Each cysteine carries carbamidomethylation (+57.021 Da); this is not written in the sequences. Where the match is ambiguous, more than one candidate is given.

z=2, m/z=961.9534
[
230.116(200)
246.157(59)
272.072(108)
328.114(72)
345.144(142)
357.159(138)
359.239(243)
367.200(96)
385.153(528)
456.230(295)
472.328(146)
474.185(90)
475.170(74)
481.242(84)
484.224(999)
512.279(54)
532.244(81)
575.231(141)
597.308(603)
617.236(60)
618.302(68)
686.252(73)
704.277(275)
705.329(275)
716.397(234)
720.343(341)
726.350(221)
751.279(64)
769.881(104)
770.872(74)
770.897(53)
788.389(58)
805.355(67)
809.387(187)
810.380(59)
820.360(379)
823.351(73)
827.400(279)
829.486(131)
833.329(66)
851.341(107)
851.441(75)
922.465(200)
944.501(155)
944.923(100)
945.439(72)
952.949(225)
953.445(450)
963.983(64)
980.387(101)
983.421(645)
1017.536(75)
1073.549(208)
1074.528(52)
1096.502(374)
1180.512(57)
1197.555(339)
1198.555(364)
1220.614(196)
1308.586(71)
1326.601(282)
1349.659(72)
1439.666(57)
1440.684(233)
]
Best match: CQ[-17.0265]LVLETLYDSHNGYK
How sure: 75%
Matched peaks: y3 = 367.20; y4 = 481.24; y5 = 618.30; y6 = 705.33; y7 = 820.36; y8 = 983.42; y9 = 1096.50; y10 = 1197.56; y11 = 1326.60; y12 = 1439.67; y12²⁺ = 720.34; y13²⁺ = 769.88; b2 = 272.07; b3 = 385.15; b4 = 484.22; b5 = 597.31; b6 = 726.35; b7 = 827.40; y11-H2O = 1308.59; b7-H2O = 809.39; b7-NH3 = 810.38; b8-H2O = 922.47; a3 = 357.16; a4 = 456.23; parent-H2O²⁺ = 952.95; parent-NH3²⁺ = 953.45; y10 iso1 = 1198.56

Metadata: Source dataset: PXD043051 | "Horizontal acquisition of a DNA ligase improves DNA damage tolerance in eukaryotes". The sample derives from Adineta vaga. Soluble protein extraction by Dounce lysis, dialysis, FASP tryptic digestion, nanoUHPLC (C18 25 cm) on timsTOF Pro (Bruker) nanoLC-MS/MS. Recorded for this sample: material: whole animal soluble protein extract. Cleaved with trypsin. Spectra were acquired on timsTOF Pro.